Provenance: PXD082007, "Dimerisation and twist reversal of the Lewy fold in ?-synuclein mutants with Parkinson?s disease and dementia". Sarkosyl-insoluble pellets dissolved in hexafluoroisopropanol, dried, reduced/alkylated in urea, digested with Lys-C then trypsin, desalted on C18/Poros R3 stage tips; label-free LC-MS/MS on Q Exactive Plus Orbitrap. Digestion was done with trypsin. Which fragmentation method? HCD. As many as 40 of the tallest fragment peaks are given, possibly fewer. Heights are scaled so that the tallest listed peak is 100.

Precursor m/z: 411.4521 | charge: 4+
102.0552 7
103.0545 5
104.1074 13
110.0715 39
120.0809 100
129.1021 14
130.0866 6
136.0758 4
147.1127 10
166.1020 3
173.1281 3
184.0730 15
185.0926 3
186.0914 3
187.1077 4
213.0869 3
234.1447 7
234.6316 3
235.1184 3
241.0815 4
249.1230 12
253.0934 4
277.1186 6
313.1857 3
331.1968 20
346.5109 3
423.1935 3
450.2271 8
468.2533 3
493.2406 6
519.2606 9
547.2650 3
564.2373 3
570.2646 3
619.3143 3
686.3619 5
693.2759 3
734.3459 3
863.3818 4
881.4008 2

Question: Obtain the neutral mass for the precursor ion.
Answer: Multiplying (m/z − 1.00728) by 4 gives a neutral mass of 1641.779 Da.

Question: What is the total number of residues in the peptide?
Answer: 14 residues long.

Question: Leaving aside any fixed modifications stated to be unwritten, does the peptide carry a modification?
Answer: No, nothing to report.

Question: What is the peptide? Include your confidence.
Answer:
  FEESIHDVAFHPSK - 99%

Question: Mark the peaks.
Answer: y1 at 147.1127, y2 at 234.1447, y3 at 331.1968, y3^2+ at 166.1020, y4 at 468.2533, y4^2+ at 234.6316, y6 at 686.3619, y9^2+ at 519.2606, y9^3+ at 346.5109, y11^2+ at 619.3143, b2 at 277.1186, y1-18 at 129.1021, y1-17 at 130.0866, y3-18 at 313.1857, a2 at 249.1230, int PS at 185.0926, int HP at 235.1184, int HD at 253.0934, E immonium at 102.0552, H immonium at 110.0715, F immonium at 120.0809